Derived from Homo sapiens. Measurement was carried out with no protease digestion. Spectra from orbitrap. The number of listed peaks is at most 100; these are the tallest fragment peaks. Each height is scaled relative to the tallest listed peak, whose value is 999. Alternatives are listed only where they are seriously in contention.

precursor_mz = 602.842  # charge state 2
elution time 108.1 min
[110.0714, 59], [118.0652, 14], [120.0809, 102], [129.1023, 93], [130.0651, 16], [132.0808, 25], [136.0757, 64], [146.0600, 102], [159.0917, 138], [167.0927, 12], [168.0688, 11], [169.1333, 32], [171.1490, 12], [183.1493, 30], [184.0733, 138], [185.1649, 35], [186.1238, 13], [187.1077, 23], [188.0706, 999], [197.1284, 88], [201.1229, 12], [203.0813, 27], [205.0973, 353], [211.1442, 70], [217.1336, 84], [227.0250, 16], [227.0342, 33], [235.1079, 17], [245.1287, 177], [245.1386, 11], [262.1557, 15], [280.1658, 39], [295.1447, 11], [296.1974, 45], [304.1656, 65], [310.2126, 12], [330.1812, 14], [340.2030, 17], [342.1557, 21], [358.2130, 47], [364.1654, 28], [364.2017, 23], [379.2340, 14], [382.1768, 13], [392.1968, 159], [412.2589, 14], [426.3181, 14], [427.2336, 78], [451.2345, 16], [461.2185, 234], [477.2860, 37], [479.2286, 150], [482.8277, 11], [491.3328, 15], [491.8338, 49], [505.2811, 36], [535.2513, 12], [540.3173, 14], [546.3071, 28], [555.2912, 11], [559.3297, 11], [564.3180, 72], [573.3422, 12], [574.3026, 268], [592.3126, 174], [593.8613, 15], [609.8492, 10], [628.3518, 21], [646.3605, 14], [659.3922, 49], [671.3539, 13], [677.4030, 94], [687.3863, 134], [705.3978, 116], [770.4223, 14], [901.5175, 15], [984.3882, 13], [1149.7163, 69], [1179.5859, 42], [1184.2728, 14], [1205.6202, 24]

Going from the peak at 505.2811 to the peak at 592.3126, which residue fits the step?
The peaks are 87.0315 apart, matching serine (S) with residue mass 87.0320.

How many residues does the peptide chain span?
Peptide length = 10 residues.

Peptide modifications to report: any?
No.

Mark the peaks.
Imm-F (120.0809), Imm-W (159.0917), a2 (183.1493), y1 (205.0973), b2 (211.1442), int(PVV) (296.1974), y2 (304.1656), int(IPV) (310.2126), b3-H2O (340.2030), b3 (358.2130), int(FFS-H2O) (364.1654), int(FFS) (382.1768), int(PFF) (392.1968), a4 (477.2860), int(PFFS) (479.2286), b4 (505.2811), a5 (564.3180), b5-H2O (574.3026), b5 (592.3126), a6 (677.4030), b6-H2O (687.3863), b6 (705.3978), b8 (901.5175)

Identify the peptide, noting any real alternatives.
{"IPFFSIPVVW": "99%"}

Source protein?
ORM1-like protein 2 (ORMDL2, Q53FV1), residues 40 to 49.

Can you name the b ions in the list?
b2, b3, b4, b5, b6 and b8.